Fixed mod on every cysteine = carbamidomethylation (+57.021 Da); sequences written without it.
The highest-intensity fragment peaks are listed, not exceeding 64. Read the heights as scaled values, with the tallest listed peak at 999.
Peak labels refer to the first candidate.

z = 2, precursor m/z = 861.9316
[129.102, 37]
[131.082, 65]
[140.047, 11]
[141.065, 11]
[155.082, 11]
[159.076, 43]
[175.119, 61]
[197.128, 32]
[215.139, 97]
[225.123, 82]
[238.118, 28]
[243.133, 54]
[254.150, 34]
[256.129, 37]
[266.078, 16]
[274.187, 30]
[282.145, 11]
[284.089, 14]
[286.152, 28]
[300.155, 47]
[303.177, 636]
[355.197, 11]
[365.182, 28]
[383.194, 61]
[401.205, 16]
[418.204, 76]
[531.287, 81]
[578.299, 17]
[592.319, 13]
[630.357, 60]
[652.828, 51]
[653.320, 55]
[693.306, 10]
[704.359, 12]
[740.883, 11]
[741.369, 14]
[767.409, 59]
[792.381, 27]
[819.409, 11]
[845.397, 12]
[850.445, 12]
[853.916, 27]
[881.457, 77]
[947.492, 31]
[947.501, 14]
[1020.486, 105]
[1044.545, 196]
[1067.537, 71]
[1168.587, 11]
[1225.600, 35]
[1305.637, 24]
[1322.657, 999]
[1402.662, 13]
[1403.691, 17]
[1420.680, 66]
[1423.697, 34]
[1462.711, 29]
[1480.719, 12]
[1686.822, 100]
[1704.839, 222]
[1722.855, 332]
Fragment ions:
y1 +R	175.119
y2 +Q	303.177
y3 +D	418.204
y4 +I	531.287
y5 +V	630.357
y6 +H	767.409
y7 +N	881.457
y8 +W	1067.537
y9 +T	1168.587
y10 +G	1225.600
y11 +P	1322.657
y12 +T	1423.697
y13 +G	1480.719
b2 +EL	243.133
b3 +G	300.155
b4 +T	401.205
b12	1305.637
b12++	653.320
b13 +D	1420.680
y2-NH3	286.152
y11-H2O++	652.828
y13-H2O	1462.711
b2-H2O	225.123
b3-H2O	282.145
b4-H2O	383.194
b13-H2O	1402.662
a2	215.139
p	1722.855
int. GT-CO	131.082
int. GT-H2O	141.065
int. PG	155.082
int. GT	159.076
int. GTP-H2O	238.118
int. GTP	256.129
int. PGTWNH	693.306
Shortlist:
1. ELGTPGTWNHVIDQR (high)
Elemental formula: C75H115N23O24
Monoisotopic mass: 1721.8485 Da
Backbone bonds with an ion: 13 of 14
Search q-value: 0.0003

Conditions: Sample: Nematostella vectensis. The enzyme used for digestion was trypsin. The instrument used was Q Exactive. Peaks come from MaxQuant's processed lists, in which most multiply charged fragments are given as 1+.